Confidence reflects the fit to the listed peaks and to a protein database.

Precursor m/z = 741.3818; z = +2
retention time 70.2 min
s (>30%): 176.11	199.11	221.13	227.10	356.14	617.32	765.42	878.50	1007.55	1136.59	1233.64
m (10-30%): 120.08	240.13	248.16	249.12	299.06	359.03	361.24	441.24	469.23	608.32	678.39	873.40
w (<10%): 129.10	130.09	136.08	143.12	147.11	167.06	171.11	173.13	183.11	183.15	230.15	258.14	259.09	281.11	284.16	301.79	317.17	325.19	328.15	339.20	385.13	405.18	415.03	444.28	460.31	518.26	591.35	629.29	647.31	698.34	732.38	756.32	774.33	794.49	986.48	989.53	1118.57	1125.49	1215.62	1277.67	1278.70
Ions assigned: 147.11 is y1; 248.16 is y2; 361.24 is y3; 460.31 is y4; 591.35 is y5; 678.39 is y6; 765.42 is y7; 878.50 is y8; 1007.55 is y9; 1136.59 is y10; 1233.64 is y11; 617.32 is y11²⁺; 249.12 is b2; 129.10 is y1-H2O; 130.09 is y1-NH3; 230.15 is y2-H2O; 989.53 is y9-H2O; 1118.57 is y10-H2O; 1215.62 is y11-H2O; 608.32 is y11-H2O²⁺; 873.40 is b8-H2O; 221.13 is a2; 732.38 is p-H2O²⁺; 171.11 is internal TP-CO; 199.11 is internal TP; 227.10 is internal PE; 259.09 is internal EE; 328.15 is internal TPE; 356.14 is internal PEE; 405.18 is internal SSMV; 469.23 is internal PEEI; 120.08 is imm. F
Peptide: FTPEEISSMVLTK
Reliability: 99%
Mods: none
Precursor mass error: +0.5 ppm
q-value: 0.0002
Protein's organism: Sordaria macrospora
Observed mass: 1480.749 Da
Termini: one end was not made by the enzyme

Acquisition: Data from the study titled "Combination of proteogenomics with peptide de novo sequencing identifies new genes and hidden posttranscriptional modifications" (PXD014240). The sample was prepared from Sordaria macrospora. Conditions of this sample: strain: R19027 (wild type); genotype: wild type; genome: PRJNA391581; material: mycelium; time: 7 days; medium: BMM liquid medium; method: trypsin digestion, pH 8. For digestion, trypsin was used.